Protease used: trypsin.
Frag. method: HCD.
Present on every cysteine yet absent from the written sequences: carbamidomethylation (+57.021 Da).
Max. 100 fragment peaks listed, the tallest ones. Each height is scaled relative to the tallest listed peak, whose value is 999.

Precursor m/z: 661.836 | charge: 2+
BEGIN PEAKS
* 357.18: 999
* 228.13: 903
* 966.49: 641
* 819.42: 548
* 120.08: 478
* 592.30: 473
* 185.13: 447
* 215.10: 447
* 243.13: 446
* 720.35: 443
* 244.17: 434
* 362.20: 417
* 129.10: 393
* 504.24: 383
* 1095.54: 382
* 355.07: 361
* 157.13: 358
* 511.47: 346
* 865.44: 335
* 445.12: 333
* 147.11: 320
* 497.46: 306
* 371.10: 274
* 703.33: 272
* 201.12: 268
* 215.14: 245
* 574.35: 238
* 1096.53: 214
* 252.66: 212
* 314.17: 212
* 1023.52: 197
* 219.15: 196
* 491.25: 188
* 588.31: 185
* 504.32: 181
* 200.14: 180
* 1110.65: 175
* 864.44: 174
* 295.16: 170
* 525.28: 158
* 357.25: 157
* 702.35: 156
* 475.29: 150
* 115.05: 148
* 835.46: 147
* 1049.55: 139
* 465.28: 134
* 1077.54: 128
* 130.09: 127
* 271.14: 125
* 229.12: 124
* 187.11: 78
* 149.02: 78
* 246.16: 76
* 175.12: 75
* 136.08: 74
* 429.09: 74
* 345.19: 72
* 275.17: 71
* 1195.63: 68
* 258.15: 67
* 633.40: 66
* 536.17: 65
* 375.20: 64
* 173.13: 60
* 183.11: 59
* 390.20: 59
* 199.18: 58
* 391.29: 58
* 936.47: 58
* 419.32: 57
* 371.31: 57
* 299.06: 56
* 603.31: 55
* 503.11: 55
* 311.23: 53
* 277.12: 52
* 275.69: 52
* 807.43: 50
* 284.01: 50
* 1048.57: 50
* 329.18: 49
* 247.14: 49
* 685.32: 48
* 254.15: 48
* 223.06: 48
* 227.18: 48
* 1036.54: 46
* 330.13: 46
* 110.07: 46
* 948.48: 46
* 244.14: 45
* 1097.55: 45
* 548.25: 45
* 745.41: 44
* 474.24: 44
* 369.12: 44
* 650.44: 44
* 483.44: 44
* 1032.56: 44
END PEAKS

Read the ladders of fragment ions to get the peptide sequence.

The precursor's neutral mass is 1321.657 Da, given m/z 661.836 and charge 2+.

y ladder (C-terminus first), start = water + proton (19.018):
y1 147.11: +128.09 = K
y2 275.17: +128.06 = Q
y3 362.20: +87.03 = S
y4 491.25: +129.05 = E
y5 592.30: +101.05 = T
y6 720.35: +128.05 = Q
y7 819.42: +99.07 = V
y8 966.49: +147.07 = F
y9 1095.54: +129.05 = E
Delta mass, final y ion to intact peptide (MH+): 227.12 = a gap that could be A + R, or L/I + N, or Q + V

The b ladder begins at 1.007 (a proton) and is read from the N-terminus:
b? 115.05: +114.04 = tentatively N, or G + G
b? 228.13: +113.08 = L/I
b? 357.18: +129.05 = E
b? 504.24: +147.06 = F
b? 603.31: +99.07 = V

These steps get as far as [gap 114.04]LEFVQTESQK, leaving the gaps open. Any L could be I.

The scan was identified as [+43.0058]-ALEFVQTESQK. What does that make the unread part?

- [+43.0058]-A: calculated 114.043, observed 114.04
Total: 1321.651 Da calculated, 1321.657 Da from the precursor.

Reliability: firm
Assigned peaks: 115.05 b1; 120.08 F immonium; 129.10 y1-H2O; 130.09 y1-NH3; 147.11 y1; 200.14 a2; 215.14 LE-CO internal; 219.15 FV-CO internal; 228.13 b2; 243.13 LE internal; 247.14 FV internal; 258.15 y2-NH3; 275.17 y2; 277.12 EF internal; 329.18 a3; 357.18 b3; 362.20 y3; 375.20 FVQ internal; 390.20 LEF internal; 491.25 y4; 504.24 b4; 592.30 y5; 603.31 b5; 702.35 y6-H2O; 703.33 y6-NH3; 720.35 y6; 819.42 y7; 948.48 y8-H2O; 966.49 y8; 1095.54 y9